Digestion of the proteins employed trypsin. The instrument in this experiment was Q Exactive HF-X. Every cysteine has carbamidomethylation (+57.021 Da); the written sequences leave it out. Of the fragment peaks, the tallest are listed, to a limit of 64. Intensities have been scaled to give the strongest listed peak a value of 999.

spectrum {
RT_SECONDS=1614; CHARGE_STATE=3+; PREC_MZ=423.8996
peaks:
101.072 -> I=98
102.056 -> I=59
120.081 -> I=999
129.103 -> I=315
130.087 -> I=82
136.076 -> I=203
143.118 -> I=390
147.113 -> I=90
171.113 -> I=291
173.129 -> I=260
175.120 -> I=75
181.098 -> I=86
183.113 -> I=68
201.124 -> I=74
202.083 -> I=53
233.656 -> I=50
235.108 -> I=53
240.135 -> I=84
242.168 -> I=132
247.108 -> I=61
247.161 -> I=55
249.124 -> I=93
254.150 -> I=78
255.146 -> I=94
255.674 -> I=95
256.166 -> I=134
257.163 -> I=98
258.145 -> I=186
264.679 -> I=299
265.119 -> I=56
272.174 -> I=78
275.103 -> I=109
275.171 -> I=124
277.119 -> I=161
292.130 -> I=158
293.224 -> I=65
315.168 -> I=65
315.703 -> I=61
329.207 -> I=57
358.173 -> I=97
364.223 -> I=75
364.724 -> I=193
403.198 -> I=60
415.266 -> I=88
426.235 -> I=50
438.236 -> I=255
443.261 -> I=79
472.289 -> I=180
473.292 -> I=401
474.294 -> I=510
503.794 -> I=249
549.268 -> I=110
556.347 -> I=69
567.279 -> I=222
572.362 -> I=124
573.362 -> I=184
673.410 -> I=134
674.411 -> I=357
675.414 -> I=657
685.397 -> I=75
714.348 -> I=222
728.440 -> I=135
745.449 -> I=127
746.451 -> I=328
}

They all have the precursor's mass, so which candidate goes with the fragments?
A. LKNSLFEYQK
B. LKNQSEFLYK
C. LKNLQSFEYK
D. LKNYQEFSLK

The answer is A, LKNSLFEYQK.

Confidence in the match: 99%
Peak annotations: {"120.08": "imm F", "129.10": "y1-H2O", "438.24": "y3", "714.35": "y5", "567.28": "y4", "136.08": "imm Y", "258.15": "y2-NH3", "275.17": "y2", "549.27": "y4-H2O", "101.07": "imm Q", "257.16": "y2-H2O", "147.11": "y1", "415.27": "a4", "130.09": "y1-NH3", "443.26": "b4", "556.35": "b5", "315.17": "int(NSL)", "102.06": "imm E", "426.24": "b4-NH3"}